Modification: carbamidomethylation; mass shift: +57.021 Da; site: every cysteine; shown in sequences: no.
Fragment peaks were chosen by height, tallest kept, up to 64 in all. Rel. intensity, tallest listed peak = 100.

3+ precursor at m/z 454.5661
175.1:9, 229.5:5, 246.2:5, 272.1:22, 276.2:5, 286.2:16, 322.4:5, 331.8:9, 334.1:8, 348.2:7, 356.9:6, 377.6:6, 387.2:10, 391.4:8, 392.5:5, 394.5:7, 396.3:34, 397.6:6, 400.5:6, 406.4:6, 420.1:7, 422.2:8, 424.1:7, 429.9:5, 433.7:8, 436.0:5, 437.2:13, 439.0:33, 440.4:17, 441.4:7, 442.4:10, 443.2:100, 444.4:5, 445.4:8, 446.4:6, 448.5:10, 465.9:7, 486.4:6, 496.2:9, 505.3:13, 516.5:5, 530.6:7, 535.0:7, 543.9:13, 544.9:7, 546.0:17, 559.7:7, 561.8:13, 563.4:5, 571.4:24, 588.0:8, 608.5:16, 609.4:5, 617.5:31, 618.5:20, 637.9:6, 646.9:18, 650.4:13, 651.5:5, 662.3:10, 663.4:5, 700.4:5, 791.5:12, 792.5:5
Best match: FKADEAELWPR
Estimated confidence: almost certain
Other contenders: none
PTMs: none | Elemental formula: C63H92N16O18 | Monoisotopic mass: 1360.6776 Da | Mass error: -0.8 ppm | Share of listed intensity explained: 27% | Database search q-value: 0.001 | Protein match: 3-hydroxyacyl-CoA dehydrogenase C-terminal domain-containing protein (Tb10.70.3190, Q38BJ2) | Location: 825-835 | Protein's organism: Trypanosoma brucei | Order not fixed by the main ion series: F1-K2, A3-A6, L8-W9
Fragment matches:
b7++: 396.3
y4: 571.4
y2: 272.1
b9++: 546.0
y4++: 286.2
y9++: 543.9
b7: 791.5
b7-H2O++: 387.2
b6: 662.3
b6++: 331.8
y1: 175.1
b6 isotope: 663.4
y5: 700.4
b7 isotope: 792.5
b2: 276.2

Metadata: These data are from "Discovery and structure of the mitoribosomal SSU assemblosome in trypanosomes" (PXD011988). Species sampled: Trypanosoma brucei brucei TREU927. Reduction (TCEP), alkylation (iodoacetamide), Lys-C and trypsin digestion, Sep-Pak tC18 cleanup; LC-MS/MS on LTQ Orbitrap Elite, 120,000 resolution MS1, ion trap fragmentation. Sample details: strain: TREU927; material: affinity-purified mitoribosomal small subunit assembly intermediate. Proteolytic enzyme: trypsin. Recorded on LTQ Orbitrap Elite. MS2 resolution: low (0.5 m/z tolerance).